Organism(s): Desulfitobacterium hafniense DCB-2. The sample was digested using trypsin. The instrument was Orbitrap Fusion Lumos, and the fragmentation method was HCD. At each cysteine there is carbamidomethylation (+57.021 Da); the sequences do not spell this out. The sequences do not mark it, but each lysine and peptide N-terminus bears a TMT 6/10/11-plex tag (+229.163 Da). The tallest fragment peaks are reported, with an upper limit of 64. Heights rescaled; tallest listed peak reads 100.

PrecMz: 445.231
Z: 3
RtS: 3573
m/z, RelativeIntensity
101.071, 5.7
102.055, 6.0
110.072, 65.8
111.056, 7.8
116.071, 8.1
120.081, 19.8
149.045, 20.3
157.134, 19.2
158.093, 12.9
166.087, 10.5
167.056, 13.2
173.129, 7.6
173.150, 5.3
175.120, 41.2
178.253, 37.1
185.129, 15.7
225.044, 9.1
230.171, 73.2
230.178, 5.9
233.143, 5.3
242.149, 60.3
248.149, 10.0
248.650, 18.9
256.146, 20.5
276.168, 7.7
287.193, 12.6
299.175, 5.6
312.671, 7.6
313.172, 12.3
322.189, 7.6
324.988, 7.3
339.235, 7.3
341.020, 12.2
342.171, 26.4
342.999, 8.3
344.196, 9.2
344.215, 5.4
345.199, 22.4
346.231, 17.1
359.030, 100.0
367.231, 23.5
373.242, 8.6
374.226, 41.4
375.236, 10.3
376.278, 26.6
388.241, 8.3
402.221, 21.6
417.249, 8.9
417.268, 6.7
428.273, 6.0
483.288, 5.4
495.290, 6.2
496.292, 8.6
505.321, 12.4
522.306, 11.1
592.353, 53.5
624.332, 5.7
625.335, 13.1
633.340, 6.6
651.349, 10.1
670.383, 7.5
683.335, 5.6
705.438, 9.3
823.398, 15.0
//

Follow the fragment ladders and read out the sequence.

At charge 3+, a precursor m/z of 445.231 gives a neutral mass of 1332.671 Da.

Beginning at water plus a proton (19.018), read the y ions from the C-terminus:
y1 175.120: +156.102 = R
y3 375.236: +200.116 = maybe L/I + S, or T + V; order not shown
y4 522.306: +147.070 = F
y5 651.349: +129.043 = E
y7 823.398: +172.049 = maybe D + G; order not shown
Remainder from the last y ion to MH+: 510.28 = an unassigned stretch

b ions, from the N-terminus, starting at a proton (1.007):
b1 287.193: +286.186 = G with the terminal +229.16
b2 374.226: +87.033 = S
b ion 683.335: +309.109 = an unassigned stretch

From b 374.226, y 823.398 and the neutral mass: 137.06 = H

Putting the steps together: GSH[172.049]EF[200.116]R. This is not a full sequence.

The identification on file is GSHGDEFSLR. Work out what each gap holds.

172.049 = GD (calculated 172.048)
200.116 = SL (calculated 200.116)
The peptide's calculated mass is 1332.663 Da.

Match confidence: 0.99
Annotated peaks:
102.055 → imm(E)
110.072 → imm(H)
120.081 → imm(F)
158.093 → y1-NH3
175.120 → y1
230.171 → intact tag
256.146 → b3 2+
287.193 → b1
342.171 → b5 2+
346.231 → a2
374.226 → b2
375.236 → y3
483.288 → a3
522.306 → y4
633.340 → y5-H2O
651.349 → y5
683.335 → b5
823.398 → y7